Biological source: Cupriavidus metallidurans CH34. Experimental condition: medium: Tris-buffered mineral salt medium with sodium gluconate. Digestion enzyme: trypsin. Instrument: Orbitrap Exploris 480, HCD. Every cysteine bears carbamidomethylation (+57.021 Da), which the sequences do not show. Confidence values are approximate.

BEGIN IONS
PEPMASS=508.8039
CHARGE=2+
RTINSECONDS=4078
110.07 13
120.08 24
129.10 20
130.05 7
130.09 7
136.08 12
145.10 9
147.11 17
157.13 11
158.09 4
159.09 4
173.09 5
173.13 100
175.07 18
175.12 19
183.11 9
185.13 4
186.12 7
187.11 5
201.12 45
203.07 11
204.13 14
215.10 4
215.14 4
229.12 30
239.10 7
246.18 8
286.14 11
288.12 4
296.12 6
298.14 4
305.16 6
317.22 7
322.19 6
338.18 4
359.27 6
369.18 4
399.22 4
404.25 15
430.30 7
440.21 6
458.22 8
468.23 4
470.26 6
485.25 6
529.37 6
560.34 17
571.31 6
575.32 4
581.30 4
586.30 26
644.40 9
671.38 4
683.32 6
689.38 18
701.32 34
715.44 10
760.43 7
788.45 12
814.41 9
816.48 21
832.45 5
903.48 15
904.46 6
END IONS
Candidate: SLTADVALVK
How sure: 99%
Alternatives: nothing close
PTMs: none
Molecular formula: C45H81N11O15
Theoretical neutral mass: 1015.5914 Da
Precursor error: +1.9 ppm
Intensity explained: 38%
Bond coverage: 8 of 9
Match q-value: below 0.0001
Protein: Acetyl-CoA:acetoacetyl-CoA transferase, alpha subunit (atoD, Q1LP87)
Neutral mass: 1015.593 Da
Peak labels: 129.10 is y1-H2O; 130.09 is y1-NH3; 147.11 is y1; 173.13 is a2; 183.11 is b2-H2O; 201.12 is b2; 246.18 is y2; 286.14 is int(ADV); 288.12 is int(TAD); 359.27 is y3; 399.22 is int(DVAL); 430.30 is y4; 529.37 is y5; 644.40 is y6; 715.44 is y7; 816.48 is y8
Likely also present: DSLDTYFR/2 at m/z 508.74, with 175.12 is y1; 203.07 is b2; 322.19 is y2; 485.25 is y3; 586.30 is y4; 701.32 is y5; 814.41 is y6